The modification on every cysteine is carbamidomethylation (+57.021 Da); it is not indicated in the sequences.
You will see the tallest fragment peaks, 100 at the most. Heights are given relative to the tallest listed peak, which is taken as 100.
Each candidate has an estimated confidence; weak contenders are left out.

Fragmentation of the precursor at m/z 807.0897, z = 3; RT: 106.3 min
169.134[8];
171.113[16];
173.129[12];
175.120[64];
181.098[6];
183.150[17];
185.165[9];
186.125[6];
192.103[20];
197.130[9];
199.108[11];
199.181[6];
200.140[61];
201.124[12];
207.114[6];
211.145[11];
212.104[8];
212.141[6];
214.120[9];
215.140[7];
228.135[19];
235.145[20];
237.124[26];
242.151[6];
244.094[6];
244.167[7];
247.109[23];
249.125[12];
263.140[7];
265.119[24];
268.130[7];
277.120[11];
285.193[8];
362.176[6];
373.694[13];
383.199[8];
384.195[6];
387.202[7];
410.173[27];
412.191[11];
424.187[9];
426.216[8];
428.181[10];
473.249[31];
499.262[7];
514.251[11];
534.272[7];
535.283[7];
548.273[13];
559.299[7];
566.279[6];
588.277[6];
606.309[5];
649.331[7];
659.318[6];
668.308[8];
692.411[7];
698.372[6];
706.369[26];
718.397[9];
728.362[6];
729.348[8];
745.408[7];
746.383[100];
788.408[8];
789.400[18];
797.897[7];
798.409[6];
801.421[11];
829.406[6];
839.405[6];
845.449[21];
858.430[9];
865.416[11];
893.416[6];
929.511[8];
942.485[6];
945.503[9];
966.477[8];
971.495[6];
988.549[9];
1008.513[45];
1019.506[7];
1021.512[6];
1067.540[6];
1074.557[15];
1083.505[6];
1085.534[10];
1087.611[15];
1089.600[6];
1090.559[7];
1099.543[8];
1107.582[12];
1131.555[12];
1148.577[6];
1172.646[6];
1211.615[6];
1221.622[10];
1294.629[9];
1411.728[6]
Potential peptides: {"GVGVGSLQCLNLNVYVPNTATSR": "99%"}
Modified residues: only the fixed ones | Calculated monoisotopic mass: 2418.2325 Da | Error: +6.1 ppm | Share of listed intensity explained: 29% | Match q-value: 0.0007 | Observed mass: 2418.247 Da
Peak annotations:
175.12 → y1
186.13 → a3
214.12 → b3
373.69 → y7++
535.28 → y5
649.33 → y6
728.36 → y7-H2O
729.35 → y7-NH3
746.38 → y7
801.42 → parent-NH3+++
845.45 → y8
971.50 → b10
1008.51 → y9
1067.54 → b11-H2O
1085.53 → b11
1090.56 → y10-NH3
1107.58 → y10
1221.62 → y11
1411.73 → b14

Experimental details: The sample is from Bombyx mori. Conditions of this sample: material: whole animal; time: pupa, day 3 post-pupation; stage: pupa. Protease used: trypsin. Mass spectrometer: Orbitrap Exploris 480. Fragmentation method: HCD.